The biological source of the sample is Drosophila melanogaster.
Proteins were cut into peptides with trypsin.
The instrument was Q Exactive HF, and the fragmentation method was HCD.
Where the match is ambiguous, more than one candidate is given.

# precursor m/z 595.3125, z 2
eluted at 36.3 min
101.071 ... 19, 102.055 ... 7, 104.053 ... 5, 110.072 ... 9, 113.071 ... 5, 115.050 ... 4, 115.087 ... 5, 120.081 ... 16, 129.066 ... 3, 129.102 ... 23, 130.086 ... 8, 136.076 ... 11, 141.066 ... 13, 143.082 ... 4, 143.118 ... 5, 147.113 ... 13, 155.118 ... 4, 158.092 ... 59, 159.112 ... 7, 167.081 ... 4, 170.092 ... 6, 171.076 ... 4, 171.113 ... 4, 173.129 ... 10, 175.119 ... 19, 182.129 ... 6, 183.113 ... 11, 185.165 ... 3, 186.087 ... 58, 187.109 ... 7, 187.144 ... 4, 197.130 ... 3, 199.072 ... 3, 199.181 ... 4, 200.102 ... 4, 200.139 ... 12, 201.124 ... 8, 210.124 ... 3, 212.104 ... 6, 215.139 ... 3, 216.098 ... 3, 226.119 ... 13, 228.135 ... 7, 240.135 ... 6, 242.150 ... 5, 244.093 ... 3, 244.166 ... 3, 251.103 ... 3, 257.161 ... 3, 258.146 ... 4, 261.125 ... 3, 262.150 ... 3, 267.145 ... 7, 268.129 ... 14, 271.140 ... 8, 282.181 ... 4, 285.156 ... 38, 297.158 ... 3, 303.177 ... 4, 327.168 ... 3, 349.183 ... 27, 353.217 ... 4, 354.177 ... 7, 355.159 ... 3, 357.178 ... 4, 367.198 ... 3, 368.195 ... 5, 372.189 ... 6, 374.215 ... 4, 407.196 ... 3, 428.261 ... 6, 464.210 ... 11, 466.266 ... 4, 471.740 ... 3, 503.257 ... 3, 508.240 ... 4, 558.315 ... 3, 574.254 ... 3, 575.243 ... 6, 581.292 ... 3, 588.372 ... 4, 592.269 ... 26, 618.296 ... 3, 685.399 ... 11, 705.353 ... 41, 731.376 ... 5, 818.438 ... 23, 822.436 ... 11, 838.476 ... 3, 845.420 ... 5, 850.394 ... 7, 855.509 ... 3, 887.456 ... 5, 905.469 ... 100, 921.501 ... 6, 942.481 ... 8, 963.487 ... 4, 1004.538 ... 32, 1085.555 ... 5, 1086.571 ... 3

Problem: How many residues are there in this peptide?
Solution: Residue count: 11.

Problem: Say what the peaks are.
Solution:
101.07 Imm-Q
143.12 AV-CO internal
158.09 a2
159.11 VS-CO internal
171.11 AV internal
173.13 SL-CO internal
175.12 y1
183.11 SL-H2O internal
186.09 b2
187.11 VS internal
201.12 SL internal
216.10 QD-CO internal
240.14 AVS-H2O internal
242.15 LQ internal
244.09 QD internal
257.16 a3
258.15 AVS internal
262.15 y2
267.15 b3-H2O
268.13 b3-NH3
285.16 b3
349.18 y3
354.18 b4-H2O
355.16 b4-NH3
357.18 LQD internal
372.19 b4
464.21 y4
574.25 y5-H2O
575.24 y5-NH3
592.27 y5
705.35 y6
818.44 y7
887.46 y8-H2O
905.47 y8
1004.54 y9

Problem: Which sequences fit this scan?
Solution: NAVSLLQDSSR
Conf.: 0.99
Also possible: nothing close

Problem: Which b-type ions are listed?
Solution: b2, b3 and b4.